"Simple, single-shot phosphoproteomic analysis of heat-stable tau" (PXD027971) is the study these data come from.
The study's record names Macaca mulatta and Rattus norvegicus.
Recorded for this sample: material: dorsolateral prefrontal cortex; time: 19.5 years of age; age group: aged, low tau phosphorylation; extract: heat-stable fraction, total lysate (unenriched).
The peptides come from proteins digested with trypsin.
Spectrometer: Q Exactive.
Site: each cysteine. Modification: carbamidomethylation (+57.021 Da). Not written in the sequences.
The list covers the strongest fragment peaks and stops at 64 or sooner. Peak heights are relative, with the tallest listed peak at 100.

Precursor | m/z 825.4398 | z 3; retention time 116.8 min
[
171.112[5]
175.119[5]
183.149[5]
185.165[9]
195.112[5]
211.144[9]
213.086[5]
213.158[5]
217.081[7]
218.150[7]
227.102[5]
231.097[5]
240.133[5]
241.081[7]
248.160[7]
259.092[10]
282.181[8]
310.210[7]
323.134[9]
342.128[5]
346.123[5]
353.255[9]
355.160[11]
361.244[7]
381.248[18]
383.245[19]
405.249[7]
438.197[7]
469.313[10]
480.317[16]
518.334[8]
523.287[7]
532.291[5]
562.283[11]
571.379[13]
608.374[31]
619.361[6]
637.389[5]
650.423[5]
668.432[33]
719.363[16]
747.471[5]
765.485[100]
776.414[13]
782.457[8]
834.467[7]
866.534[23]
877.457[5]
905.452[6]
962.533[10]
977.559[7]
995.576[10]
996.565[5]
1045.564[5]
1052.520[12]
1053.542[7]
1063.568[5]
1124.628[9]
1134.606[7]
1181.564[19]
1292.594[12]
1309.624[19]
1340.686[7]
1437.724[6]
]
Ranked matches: {"APLVVQPEQTASEEETPPPLLTK": "99%"}
Elemental formula: C110H180N26O38
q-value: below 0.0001
From protein: Apoptotic chromatin condensation inducer in the nucleus (ACIN1, A0A1D5QZ94)
Location: 398-420
Precursor neutral mass: 2473.298 Da
Order not fixed by the main ion series: A1-L3, P7-E8, S12-E13, P19-L20, T22-K23
Marked peaks: 248.160 = y2 | 361.244 = y3 | 571.379 = y5 | 668.432 = y6 | 765.485 = y7 | 383.245 = y7++ | 866.534 = y8 | 995.576 = y9 | 1124.628 = y10 | 1340.686 = y12 | 282.181 = b3 | 381.248 = b4 | 480.317 = b5 | 608.374 = b6 | 834.467 = b8 | 962.533 = b9 | 1063.568 = b10 | 1134.606 = b11 | 650.423 = y6-H2O | 747.471 = y7-H2O | 977.559 = y9-H2O | 1045.564 = b10-H2O | 353.255 = a4 | 183.149 = internal PL-CO | 195.112 = internal PP | 211.144 = internal PL | 213.086 = internal ET-H2O | 217.081 = internal SE | 227.102 = internal PE | 231.097 = internal ET | 241.081 = internal EE-H2O | 259.092 = internal EE | 310.210 = internal PLV | 346.123 = internal SEE | 355.160 = internal QPE | 405.249 = internal PPPL | 518.334 = internal PPPLL
Another precursor seems to contribute: VLKQEFETLSQEAK (2+, m/z 825.44): 213.158 = b2 | 218.150 = y2 | 469.313 = b4 | 562.283 = y5 | 776.414 = y7 | 905.452 = y8 | 1052.520 = y9 | 1181.564 = y10 | 1309.624 = y11 | 1437.724 = y12